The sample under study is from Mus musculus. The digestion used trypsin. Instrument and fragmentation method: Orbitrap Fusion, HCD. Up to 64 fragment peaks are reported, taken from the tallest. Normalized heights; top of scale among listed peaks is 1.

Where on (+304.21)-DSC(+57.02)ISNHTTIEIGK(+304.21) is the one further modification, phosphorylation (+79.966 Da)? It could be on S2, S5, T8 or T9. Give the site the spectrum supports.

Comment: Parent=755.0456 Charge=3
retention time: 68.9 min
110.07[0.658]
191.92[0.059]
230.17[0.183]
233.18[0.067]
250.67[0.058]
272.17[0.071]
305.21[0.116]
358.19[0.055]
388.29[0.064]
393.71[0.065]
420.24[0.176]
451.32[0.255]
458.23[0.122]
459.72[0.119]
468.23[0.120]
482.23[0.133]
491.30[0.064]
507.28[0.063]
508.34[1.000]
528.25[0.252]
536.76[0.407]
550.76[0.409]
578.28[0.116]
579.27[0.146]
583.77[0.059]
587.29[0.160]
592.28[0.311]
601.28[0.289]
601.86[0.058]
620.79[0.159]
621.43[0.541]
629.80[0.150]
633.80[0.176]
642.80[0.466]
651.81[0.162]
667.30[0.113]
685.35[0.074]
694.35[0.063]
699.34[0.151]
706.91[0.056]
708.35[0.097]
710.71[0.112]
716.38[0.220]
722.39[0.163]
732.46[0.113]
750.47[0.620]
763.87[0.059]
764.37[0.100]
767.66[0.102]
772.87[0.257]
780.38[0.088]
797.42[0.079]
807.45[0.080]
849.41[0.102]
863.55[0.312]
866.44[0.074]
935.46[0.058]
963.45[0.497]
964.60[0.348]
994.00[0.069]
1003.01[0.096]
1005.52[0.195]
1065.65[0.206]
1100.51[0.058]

b2 at 507.28, b3 at 667.30 and b4 at 780.38: consistent with S5, not with S2. The ions y8++ at 601.86 and y7 at 1065.65 fit S5 and not T8. When tested against y8++ at 601.86, y6 at 964.60 and y7 at 1065.65, the placement at S5 holds and the placement at T9 does not. Position of the modification: S5. Written out: (+304.21)-DSC(+57.02)IS(+79.97)NHTTIEIGK(+304.21).

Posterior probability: 99%
Annotation: {"H immonium": 110.07, "whole tag": 305.21, "b1": 420.24, "y1": 451.32, "b2": 507.28, "y2": 508.34, "b7-H3PO4++": 550.76, "b8-H3PO4++": 601.28, "y8++": 601.86, "y3": 621.43, "b9-H3PO4++": 651.81, "b3": 667.30, "b10-H3PO4++": 708.35, "precursor-H3PO4+++": 722.39, "y4-H2O": 732.46, "y4": 750.47, "b11-H3PO4++": 772.87, "b4": 780.38, "b5-H3PO4": 849.41, "y5": 863.55, "b6-H3PO4": 963.45, "y6": 964.60, "y7": 1065.65, "b7-H3PO4": 1100.51}